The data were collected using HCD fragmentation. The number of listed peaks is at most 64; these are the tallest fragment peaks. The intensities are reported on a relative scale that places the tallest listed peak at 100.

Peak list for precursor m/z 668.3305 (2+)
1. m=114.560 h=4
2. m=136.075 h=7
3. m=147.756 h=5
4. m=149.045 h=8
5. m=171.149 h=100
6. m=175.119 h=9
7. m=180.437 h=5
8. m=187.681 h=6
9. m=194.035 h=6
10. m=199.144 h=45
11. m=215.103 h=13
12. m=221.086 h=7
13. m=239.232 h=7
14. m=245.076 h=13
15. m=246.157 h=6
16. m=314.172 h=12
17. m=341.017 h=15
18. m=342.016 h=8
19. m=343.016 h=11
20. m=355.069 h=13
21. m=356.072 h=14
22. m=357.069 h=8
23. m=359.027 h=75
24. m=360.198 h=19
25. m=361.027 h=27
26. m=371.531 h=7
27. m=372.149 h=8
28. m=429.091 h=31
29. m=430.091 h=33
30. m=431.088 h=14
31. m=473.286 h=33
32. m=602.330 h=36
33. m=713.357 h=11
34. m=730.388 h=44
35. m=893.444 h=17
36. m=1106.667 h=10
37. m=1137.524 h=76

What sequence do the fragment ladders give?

Neutral precursor mass: 1334.646 Da, from m/z 668.3305 at charge 2+.

The y series is read from the C-terminus and starts from water plus a proton (19.018):
y1 175.119: +156.101 = R
y2 246.157: +71.038 = A
y3 360.198: +114.041 = N
y4 473.286: +113.088 = L/I
y5 602.330: +129.044 = E
y6 730.388: +128.058 = Q
y7 893.444: +163.056 = Y
y9 1137.524: +244.080 = possibly D + E, or M(+15.99) + P
From: last y ion; to: whole peptide (MH+); difference: 198.13 = possibly V + V

Reading from the N-terminal end, the b series starts at a proton (1.007):
b2 199.144: +198.137 = possibly V + V
b3 314.172: +115.028 = D

Joining the ladders at b 314.172 and y 893.444: 129.05 = E

These singly charged ions give only part of the sequence: <198.137>DEYQELNAR. Any L could be I.

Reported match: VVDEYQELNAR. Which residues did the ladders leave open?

198.137 Da is VV, whose residues add up to 198.137.
The whole peptide comes to 1334.647 Da, against 1334.646 measured.

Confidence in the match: confident, 99%
Peak labels:
175.119 y1
246.157 y2
360.198 y3
473.286 y4
602.330 y5
730.388 y6
893.444 y7
1137.524 y9
199.144 b2
314.172 b3
713.357 y6-NH3
171.149 a2
215.103 internal VD
245.076 internal DE
136.075 Imm-Y